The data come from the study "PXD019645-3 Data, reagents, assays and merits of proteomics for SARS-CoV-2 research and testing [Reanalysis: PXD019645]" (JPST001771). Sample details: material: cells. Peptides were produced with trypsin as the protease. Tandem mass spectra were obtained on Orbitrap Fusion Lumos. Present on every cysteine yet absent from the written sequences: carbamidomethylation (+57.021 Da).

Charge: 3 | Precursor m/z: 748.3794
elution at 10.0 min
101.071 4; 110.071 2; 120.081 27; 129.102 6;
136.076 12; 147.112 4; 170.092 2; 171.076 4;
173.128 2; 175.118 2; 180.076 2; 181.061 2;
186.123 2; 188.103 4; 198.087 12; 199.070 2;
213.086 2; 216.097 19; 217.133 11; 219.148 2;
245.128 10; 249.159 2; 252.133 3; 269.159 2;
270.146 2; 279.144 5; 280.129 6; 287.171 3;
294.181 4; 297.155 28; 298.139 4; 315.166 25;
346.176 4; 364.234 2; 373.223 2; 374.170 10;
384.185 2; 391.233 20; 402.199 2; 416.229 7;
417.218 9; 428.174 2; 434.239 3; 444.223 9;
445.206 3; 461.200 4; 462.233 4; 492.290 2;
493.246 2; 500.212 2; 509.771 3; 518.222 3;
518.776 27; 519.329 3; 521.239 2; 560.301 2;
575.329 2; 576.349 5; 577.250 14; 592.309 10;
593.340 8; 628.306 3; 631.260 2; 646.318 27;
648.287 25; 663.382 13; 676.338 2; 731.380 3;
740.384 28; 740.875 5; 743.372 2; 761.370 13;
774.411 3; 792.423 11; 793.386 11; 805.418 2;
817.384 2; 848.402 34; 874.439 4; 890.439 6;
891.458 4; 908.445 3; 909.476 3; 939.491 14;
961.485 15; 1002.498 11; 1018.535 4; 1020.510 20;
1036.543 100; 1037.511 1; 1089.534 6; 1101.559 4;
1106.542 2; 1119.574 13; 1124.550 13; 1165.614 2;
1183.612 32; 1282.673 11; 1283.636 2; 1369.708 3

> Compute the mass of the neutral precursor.
The value is 2242.116 Da, the product of (m/z − 1.00728) and 3.

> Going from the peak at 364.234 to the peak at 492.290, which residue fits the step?
That is a gap of 128.056, so it matches glutamine (Q) (residue mass 128.059).

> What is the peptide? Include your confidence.
ILHQTPDSQVYLSIACGANR (99%)

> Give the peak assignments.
[(848.402, "y8+"), (297.155, "internal SQV-H2O"), (315.166, "internal SQV"), (648.287, "y6+"), (1020.510, "b9+"), (961.485, "y9+"), (577.250, "y5+"), (1119.574, "b10+"), (1124.550, "y10+"), (761.370, "y7+"), (136.076, "imm. Y"), (1002.498, "b9-H2O+"), (417.218, "y4+"), (593.340, "b5+"), (101.071, "imm. Q"), (874.439, "b8-H2O+"), (1101.559, "b10-H2O+"), (805.418, "b7+"), (175.118, "y1+"), (817.384, "y15-NH3++"), (364.234, "b3+"), (492.290, "b4+"), (428.174, "internal PDSQ"), (110.071, "imm. H"), (676.338, "y12++"), (1106.542, "y10-H2O+"), (575.329, "b5-H2O+"), (631.260, "y6-NH3+")]

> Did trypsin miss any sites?
Zero missed sites.

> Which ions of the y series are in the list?
y1, y4, y5, y6, y7, y8, y9, y10 and y12.

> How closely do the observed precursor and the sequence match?
Expected m/z 748.3794; deviation 0.0 ppm.

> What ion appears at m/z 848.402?
Peak m/z 848.402 -> y8+: the last 8 residues (SIACGANR), charge 1+.